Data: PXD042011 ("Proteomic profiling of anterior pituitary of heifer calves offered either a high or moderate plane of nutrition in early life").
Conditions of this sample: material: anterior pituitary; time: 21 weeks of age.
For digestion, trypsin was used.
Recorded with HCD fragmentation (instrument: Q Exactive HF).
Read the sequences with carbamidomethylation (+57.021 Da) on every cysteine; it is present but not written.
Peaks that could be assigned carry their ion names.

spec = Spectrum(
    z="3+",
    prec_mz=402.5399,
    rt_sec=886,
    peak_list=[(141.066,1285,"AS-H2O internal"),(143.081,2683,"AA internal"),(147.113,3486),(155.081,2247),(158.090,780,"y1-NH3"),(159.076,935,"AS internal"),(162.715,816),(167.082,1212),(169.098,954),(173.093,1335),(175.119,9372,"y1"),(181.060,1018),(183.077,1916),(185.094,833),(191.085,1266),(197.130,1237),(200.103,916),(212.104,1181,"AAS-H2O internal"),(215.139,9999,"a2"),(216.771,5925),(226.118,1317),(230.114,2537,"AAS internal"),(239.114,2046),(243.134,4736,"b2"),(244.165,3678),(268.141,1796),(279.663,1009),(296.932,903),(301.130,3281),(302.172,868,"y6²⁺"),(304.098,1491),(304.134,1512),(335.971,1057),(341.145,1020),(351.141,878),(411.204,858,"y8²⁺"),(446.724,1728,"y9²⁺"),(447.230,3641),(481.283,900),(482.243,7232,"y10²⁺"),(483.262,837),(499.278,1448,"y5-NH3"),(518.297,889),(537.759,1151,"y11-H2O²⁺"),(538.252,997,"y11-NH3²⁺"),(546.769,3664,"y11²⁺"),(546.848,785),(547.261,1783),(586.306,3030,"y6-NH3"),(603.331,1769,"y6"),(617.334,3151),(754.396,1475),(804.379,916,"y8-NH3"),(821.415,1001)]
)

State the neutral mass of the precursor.
Take the m/z, subtract 1.00728, multiply what remains by 3, and you get 1204.598 Da.

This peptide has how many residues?
12 amino acid residues.

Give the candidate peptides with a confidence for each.
IEAASMSGAGRR (confident, 99%)

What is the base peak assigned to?
m/z 215.139: a2, the first 2 residues (IE), charge 1+, minus CO.

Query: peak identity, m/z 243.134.
The ion b2 accounts for m/z 243.134: the first 2 residues (IE), charge 1+.

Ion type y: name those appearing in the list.
y1, y6, y8, y9, y10 and y11.

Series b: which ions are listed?
b2.